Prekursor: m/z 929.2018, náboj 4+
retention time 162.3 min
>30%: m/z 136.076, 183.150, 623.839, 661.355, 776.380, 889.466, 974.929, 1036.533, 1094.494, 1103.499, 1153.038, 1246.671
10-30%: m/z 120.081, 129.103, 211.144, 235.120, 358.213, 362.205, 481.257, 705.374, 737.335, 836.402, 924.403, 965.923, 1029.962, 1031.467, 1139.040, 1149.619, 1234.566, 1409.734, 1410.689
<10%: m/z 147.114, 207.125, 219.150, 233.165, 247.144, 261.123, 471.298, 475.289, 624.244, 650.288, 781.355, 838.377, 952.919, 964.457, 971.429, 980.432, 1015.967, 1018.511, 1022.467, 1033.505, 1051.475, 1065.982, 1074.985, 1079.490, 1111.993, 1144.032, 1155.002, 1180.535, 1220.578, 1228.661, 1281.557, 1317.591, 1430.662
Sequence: VFPHPQDC[+57.0215]AQHLMNGDTLSGVYPIFLN[+0.9840]GELSQK - 99%
Chemical formula: C165H249N43O51S2
Monoisotopic mass: 3712.7654 Da
Cleavages seen: 22 of 32
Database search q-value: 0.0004
Taxon: Homo sapiens
Precursor neutral mass: 3712.778 Da
Order not shown by the fragments: V1-F2, P3-H4, P5-Q10, G15-D16, G28-E29, S31-Q32
Assigned peaks: 120.081 immonium F; 129.103 y1-H2O; 136.076 immonium Y; 147.114 y1; 183.150 int. PI-CO; 207.125 int. PH-CO; 211.144 int. PI; 219.150 a2; 235.120 int. PH; 247.144 b2; 261.123 int. YP; 358.213 int. PIF; 362.205 y3; 471.298 int. PIFL; 475.289 y4; 481.257 b4; 623.839 y11²⁺; 650.288 b17³⁺; 661.355 y6; 705.374 y12²⁺; 776.380 y7; 781.355 b13²⁺; 838.377 b14²⁺; 889.466 y8; 924.403 b16²⁺; 965.923 b17-H2O²⁺; 974.929 b17²⁺; 1022.467 b18-H2O²⁺; 1031.467 b18²⁺; 1036.533 y9; 1065.982 b19-H2O²⁺; 1074.985 b19²⁺; 1094.494 b20-H2O²⁺; 1103.499 b20²⁺; 1144.032 b21-H2O²⁺; 1149.619 y10; 1153.038 b21²⁺; 1180.535 b10; 1228.661 y11-H2O; 1234.566 b22²⁺; 1246.671 y11; 1317.591 b11; 1409.734 y12; 1430.662 b12

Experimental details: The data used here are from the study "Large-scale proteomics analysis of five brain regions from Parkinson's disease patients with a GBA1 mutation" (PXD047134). The sample is from Homo sapiens. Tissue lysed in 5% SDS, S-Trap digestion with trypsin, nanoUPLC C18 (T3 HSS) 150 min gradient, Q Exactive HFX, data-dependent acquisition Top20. Conditions of this sample: material: brain tissue; clinical group: idiopathic Parkinson's disease. The proteins were cleaved with trypsin. Fragmentation was carried out by HCD.